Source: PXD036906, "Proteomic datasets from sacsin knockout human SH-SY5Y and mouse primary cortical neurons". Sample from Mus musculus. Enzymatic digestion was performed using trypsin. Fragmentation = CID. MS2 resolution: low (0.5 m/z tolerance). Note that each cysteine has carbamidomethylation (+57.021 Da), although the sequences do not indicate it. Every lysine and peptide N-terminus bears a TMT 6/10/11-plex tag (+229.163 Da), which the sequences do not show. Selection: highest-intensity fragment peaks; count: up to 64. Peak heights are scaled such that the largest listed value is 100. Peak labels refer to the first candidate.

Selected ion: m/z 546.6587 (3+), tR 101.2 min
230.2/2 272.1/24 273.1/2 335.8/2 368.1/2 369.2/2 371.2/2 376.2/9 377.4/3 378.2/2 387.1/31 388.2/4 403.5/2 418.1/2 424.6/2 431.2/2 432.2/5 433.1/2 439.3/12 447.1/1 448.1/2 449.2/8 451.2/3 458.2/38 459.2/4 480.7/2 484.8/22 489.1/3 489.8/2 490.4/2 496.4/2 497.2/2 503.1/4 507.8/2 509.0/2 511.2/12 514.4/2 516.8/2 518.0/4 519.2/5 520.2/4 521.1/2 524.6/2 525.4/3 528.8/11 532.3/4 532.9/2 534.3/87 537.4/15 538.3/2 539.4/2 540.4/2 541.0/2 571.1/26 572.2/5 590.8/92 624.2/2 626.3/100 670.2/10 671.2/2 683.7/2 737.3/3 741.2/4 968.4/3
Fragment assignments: 272.1 (y2 +PR), 387.1 (y3 +D), 458.2 (y4 +A), 571.1 (y5 +L), 670.2 (y6 +V), 335.8 (y6^2), 741.2 (y7 +A), 371.2 (y7^2), 451.2 (y8^2 +C), 624.2 (b4), 737.3 (b5 +L), 449.2 (b6^2 +C), 968.4 (b7 +A), 484.8 (b7^2), 534.3 (b8^2 +V), 590.8 (b9^2 +L), 626.3 (b10^2 +A), 388.2 (y3 M+1), 459.2 (y4 M+1), 572.2 (y5 M+1), 671.2 (y6 M+1)
Call: LLPALCAVLADPR
Est. probability: 99%
Chemical formula: C71[13C]4H129N18[15N]O19S
Intensity explained: 76%
Bond coverage: 8 of 12
Protein match: Integrator complex assembly factor BRAT1 (Brat1, Q8C3R1)
Organism: Mus musculus
Observed mass: 1636.954 Da
Order not shown by the fragments: L1-A4, P12-R13